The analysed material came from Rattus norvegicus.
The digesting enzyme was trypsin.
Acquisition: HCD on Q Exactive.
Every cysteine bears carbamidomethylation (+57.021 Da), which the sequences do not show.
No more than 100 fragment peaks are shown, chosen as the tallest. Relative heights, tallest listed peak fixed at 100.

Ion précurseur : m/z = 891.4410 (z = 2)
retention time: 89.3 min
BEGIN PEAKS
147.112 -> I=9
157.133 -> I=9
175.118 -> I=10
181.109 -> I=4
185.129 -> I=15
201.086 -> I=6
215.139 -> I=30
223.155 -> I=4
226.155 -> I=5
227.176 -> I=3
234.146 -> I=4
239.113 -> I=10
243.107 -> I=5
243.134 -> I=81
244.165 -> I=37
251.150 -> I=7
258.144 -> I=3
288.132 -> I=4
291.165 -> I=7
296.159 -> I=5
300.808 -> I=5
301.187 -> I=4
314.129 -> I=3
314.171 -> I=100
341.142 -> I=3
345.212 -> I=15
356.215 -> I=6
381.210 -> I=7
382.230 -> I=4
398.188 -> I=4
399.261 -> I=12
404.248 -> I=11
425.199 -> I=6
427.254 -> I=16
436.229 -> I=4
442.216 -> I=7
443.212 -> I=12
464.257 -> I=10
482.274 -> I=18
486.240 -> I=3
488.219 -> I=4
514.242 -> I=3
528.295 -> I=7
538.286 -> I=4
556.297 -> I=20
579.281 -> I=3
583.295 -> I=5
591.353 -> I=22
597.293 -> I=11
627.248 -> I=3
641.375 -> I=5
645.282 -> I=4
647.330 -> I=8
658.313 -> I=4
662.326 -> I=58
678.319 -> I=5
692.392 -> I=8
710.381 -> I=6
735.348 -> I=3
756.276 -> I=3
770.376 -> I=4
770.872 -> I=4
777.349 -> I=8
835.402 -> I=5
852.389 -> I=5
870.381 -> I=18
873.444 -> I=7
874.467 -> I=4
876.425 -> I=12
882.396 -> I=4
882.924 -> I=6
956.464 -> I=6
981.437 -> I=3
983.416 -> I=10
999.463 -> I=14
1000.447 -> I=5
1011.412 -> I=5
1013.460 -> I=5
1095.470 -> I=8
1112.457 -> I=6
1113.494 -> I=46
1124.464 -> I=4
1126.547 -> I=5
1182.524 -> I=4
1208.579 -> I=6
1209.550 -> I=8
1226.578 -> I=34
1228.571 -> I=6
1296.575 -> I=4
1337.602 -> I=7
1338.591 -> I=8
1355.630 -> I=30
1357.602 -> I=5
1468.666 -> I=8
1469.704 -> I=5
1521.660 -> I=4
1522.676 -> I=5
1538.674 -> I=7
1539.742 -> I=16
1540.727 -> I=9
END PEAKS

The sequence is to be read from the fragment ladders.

With m/z 891.4410 and charge 2+, the precursor has a neutral mass of 1780.867 Da.

From the C-terminus, the y series, with water plus one proton (19.018) as its origin:
y1 147.112: +128.094 = K
y2 244.165: +97.053 = P
y3 345.212: +101.047 = T
y4 482.274: +137.062 = H
y5 597.293: +115.019 = D
y6 710.381: +113.088 = L/I
y8 999.463: +289.082 = maybe C(+57.02) + E; order not shown
y9 1113.494: +114.031 = N
y10 1226.578: +113.084 = L/I
y11 1355.630: +129.052 = E
y13 1539.742: +184.112 = maybe A + L/I; order not shown
Last y -> MH+ (whole peptide): 242.13 = maybe E + L/I, or K + N; order not shown

b series, reading in from the N-terminus, initial value a proton (1.007):
b2 243.134: +242.127 = maybe E + L/I, or K + N; order not shown
b3 314.171: +71.037 = A
b4 427.254: +113.083 = L/I
b5 556.297: +129.043 = E

From these steps alone: <242.127>ALELN<289.082>LDHTPK. I and L are not distinguished.

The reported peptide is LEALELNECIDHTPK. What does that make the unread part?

LE accounts for the 242.127 gap (calc. 242.127).
EC[Carbamidomethyl] accounts for the 289.082 gap (calc. 289.073).
Whole peptide: calculated 1780.867 Da, measured 1780.867.

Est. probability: 99%
Fragment assignments: 147.112 -> y1, 157.133 -> internal AL-CO, 185.129 -> internal AL, 201.086 -> internal EA, 215.139 -> a2, 226.155 -> y2-H2O, 239.113 -> internal HT, 243.134 -> b2, 244.165 -> y2, 296.159 -> b3-H2O, 314.171 -> b3, 345.212 -> y3, 356.215 -> internal LEL, 399.261 -> a4, 427.254 -> b4, 443.212 -> internal EALE, 464.257 -> y4-H2O, 482.274 -> y4, 538.286 -> b5-H2O, 556.297 -> b5, 579.281 -> y5-H2O, 597.293 -> y5, 678.319 -> y11^2, 710.381 -> y6, 770.376 -> y13^2, 770.872 -> y13^2+i, 852.389 -> y7-H2O, 882.924 -> parent-NH3^2, 981.437 -> y8-H2O, 999.463 -> y8, 1113.494 -> y9, 1208.579 -> y10-H2O, 1209.550 -> y10-NH3, 1226.578 -> y10, 1337.602 -> y11-H2O, 1338.591 -> y11-NH3, 1355.630 -> y11, 1539.742 -> y13